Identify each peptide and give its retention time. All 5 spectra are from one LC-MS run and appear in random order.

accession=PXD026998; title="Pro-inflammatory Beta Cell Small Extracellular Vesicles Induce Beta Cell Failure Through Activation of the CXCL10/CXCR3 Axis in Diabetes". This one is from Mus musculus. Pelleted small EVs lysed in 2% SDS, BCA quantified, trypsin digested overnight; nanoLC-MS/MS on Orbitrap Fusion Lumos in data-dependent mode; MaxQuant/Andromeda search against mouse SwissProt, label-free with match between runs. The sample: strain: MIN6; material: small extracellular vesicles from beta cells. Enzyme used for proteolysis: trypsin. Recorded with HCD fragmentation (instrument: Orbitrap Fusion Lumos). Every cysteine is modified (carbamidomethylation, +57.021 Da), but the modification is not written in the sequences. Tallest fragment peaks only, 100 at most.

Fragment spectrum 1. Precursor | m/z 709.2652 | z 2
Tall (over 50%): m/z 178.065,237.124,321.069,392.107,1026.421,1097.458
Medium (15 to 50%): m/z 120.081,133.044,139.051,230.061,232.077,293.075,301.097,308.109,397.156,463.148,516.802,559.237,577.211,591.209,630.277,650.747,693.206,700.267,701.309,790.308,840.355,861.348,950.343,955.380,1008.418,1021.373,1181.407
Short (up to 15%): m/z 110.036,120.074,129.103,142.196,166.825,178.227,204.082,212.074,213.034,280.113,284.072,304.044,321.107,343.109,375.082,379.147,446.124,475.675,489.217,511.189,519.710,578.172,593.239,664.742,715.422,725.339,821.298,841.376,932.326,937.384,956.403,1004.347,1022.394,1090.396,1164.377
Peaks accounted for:
237.124  y(2)
397.156  y(3)
725.339  y(6)
840.355  y(7)
955.380  y(8)
1026.421  y(9)
1097.458  y(10)
321.069  b(2)
392.107  b(3)
463.148  b(4)
578.172  b(5)
693.206  b(6)
821.298  b(7)
950.343  b(8)
475.675  b(8)++
1021.373  b(9)
511.189  b(9)++
1181.407  b(10)
591.209  b(10)++
664.742  b(11)++
379.147  y(3)-H2O
937.384  y(8)-H2O
1008.418  y(9)-H2O
932.326  b(8)-H2O
1004.347  b(9)-NH3
1164.377  b(10)-NH3
133.044  a(1)
293.075  a(2)
700.267  parent-H2O++
204.082  internal CA-CO
232.077  internal CA
280.113  internal CF-CO
308.109  internal CF
489.217  internal KEAC
120.081  F immonium
Ranked matches:
* CCAADDKEACFA [0.99]
RT: 34.8 min

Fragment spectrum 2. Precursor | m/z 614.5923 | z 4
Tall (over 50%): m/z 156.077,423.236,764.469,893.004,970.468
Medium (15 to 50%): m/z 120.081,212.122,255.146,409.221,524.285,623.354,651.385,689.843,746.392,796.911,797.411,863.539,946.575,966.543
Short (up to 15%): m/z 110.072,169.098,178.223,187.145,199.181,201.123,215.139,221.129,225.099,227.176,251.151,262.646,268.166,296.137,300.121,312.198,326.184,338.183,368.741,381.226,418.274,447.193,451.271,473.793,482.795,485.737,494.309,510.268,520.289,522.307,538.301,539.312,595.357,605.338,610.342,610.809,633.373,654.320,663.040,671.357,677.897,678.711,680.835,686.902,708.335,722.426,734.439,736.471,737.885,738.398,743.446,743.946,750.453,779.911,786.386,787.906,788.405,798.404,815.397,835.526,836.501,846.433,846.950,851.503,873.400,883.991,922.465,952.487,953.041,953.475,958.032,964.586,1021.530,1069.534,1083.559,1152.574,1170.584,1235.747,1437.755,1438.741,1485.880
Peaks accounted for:
156.077  y(1)
255.146  y(2)
326.184  y(3)
423.236  y(4)
212.122  y(4)++
524.285  y(5)
262.646  y(5)++
671.357  y(6)
786.386  y(7)
970.468  y(9)
485.737  y(9)++
1083.559  y(10)
610.809  y(11)++
654.320  y(12)++
689.843  y(13)++
746.392  y(14)++
796.911  y(15)++
227.176  b(2)
451.271  b(4)
538.301  b(5)
651.385  b(6)
764.469  b(7)
863.539  b(8)
964.586  b(9)
482.795  b(9)++
1235.747  b(12)
686.902  b(13)++
1485.880  b(14)
743.446  b(14)++
893.004  b(17)++
966.543  b(18)++
680.835  y(13)-H2O++
787.906  y(15)-H2O++
520.289  b(5)-H2O
633.373  b(6)-H2O
946.575  b(9)-H2O
473.793  b(9)-H2O++
677.897  b(13)-H2O++
734.439  b(14)-H2O++
883.991  b(17)-H2O++
199.181  a(2)
736.471  a(7)
610.342  parent-NH3++++
169.098  internal PA
187.145  internal TL-CO
201.123  internal LS
215.139  internal TL
225.099  internal SH
251.151  internal HL
268.166  internal PAV
296.137  internal ASH
300.121  internal PSD
338.183  internal LSH
409.221  internal LASH
447.193  internal PSDF
110.072  H immonium
120.081  F immonium
743.946  b(14)++ 13C
788.405  y(15)-H2O++ 13C
797.411  y(15)++ 13C
Ranked matches:
* LLSHSLLVTLASHLPSDFTPAVH [0.99]
RT: 90.7 min

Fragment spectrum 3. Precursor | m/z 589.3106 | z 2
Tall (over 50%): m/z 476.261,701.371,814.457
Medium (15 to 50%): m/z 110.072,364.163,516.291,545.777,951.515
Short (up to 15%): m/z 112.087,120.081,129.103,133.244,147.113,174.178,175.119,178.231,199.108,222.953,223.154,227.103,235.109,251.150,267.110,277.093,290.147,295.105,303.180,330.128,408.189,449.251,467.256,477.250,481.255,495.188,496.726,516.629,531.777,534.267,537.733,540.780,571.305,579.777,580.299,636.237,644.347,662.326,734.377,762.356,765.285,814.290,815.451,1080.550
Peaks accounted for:
175.119  y(1)
303.180  y(2)
516.291  y(5)
644.347  y(6)
701.371  y(7)
814.457  y(8)
951.515  y(9)
476.261  y(9)++
1080.550  y(10)
540.780  y(10)++
227.103  b(2)
364.163  b(3)
477.250  b(4)
534.267  b(5)
662.326  b(6)
531.777  y(10)-H2O++
199.108  a(2)
449.251  a(4)
580.299  parent-H2O++
223.154  internal HL-CO
251.150  internal HL
267.110  internal EH
110.072  H immonium
112.087  R-NH3 immonium
Ranked matches:
* PEHLGQGGVQR [0.99]
RT: 39.1 min

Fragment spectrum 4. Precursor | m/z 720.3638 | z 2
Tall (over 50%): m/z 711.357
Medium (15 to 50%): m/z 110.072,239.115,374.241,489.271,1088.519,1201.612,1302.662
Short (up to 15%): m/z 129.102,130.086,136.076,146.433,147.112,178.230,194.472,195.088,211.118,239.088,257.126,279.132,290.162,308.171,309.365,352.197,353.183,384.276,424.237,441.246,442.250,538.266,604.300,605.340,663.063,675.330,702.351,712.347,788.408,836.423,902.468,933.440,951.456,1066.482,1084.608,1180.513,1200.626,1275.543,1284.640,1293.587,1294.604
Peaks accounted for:
147.112  y(1)
374.241  y(4)
489.271  y(5)
604.300  y(6)
675.330  y(7)
788.408  y(8)
902.468  y(9)
1088.519  y(11)
1201.612  y(12)
1302.662  y(13)
239.115  b(2)
352.197  b(3)
538.266  b(5)
836.423  b(8)
951.456  b(9)
1066.482  b(10)
1180.513  b(12)
1293.587  b(13)
129.102  y(1)-H2O
130.086  y(1)-NH3
1284.640  y(13)-H2O
933.440  b(9)-H2O
211.118  a(2)
711.357  parent-H2O++
110.072  H immonium
Ranked matches:
* HTLGENIADN[Deamidated]GGLK [0.99]
RT: 42.0 min

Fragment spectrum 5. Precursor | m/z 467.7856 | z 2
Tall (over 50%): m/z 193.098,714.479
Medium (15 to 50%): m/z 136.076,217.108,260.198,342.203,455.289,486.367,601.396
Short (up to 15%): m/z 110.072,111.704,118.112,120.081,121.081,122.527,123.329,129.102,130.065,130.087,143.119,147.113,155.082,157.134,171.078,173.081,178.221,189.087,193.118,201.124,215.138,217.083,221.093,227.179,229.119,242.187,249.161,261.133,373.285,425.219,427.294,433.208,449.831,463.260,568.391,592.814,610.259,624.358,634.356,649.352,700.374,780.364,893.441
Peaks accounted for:
147.113  y(1)
260.198  y(2)
373.285  y(3)
486.367  y(4)
601.396  y(5)
714.479  y(6)
221.093  b(2)
129.102  y(1)-H2O
130.087  y(1)-NH3
242.187  y(2)-H2O
193.098  a(2)
201.124  internal ID-CO
229.119  internal ID
342.203  internal IDI
455.289  internal IDII
136.076  Y immonium
Ranked matches:
* GYIDIILK [0.99]
RT: 75.5 min